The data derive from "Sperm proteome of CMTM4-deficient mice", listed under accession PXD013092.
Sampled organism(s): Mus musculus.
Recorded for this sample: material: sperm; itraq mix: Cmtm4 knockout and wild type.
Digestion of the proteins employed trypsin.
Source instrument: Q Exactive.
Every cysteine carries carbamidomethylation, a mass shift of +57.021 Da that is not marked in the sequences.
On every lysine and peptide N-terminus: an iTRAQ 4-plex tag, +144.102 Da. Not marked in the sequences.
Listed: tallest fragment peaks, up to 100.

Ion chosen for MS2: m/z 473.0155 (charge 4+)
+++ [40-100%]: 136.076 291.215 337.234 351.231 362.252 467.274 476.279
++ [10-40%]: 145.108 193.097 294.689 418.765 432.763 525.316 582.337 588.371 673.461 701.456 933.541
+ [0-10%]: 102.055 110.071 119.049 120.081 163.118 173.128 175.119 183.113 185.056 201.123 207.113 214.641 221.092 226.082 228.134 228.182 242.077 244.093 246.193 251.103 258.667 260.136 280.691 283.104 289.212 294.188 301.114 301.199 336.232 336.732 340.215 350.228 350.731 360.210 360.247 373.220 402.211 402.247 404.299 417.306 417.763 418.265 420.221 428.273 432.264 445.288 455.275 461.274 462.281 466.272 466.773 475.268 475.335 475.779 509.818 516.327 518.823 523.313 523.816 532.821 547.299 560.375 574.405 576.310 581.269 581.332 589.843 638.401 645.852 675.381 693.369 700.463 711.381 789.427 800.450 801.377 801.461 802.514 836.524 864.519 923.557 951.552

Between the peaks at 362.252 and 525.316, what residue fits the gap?
A residue mass of 163.063, that of tyrosine (Y), matches the observed gap of 163.064.

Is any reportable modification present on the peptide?
No, there is none to report.

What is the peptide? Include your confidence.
{"KGNIYSLNEGYAK": 0.99}

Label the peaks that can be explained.
291.215 [y1], 362.252 [y2], 525.316 [y3], 582.337 [y4], 711.381 [y5], 417.306 [b1], 588.371 [b3], 294.689 [b3^2], 701.456 [b4], 351.231 [b4^2], 864.519 [b5], 432.763 [b5^2], 951.552 [b6], 476.279 [b6^2], 532.821 [b7^2], 589.843 [b8^2], 693.369 [y5-H2O], 933.541 [b6-H2O], 467.274 [b6-H2O^2], 523.816 [b7-H2O^2], 581.332 [b8-NH3^2], 645.852 [b9-NH3^2], 560.375 [a3], 673.461 [a4], 836.524 [a5], 923.557 [a6], 173.128 [internal SL-CO], 183.113 [internal SL-H2O], 193.097 [internal GY-CO], 201.123 [internal SL], 221.092 [internal GY], 226.082 [internal NE-H2O], 228.134 [internal NI], 244.093 [internal NE], 251.103 [internal YS], 283.104 [internal NEG-H2O], 301.114 [internal NEG], 102.055 [imm. E], 136.076 [imm. Y], 145.108 [intact tag]

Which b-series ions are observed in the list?
b1, b3, b4, b5, b6, b7 and b8.

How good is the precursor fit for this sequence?
Error -4.8 ppm vs. calculated m/z 473.0178.

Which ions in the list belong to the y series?
y1, y2, y3, y4 and y5.

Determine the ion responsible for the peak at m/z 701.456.
The annotation at m/z 701.456 is b4, which stands for the first 4 residues (KGNI), charge 1+.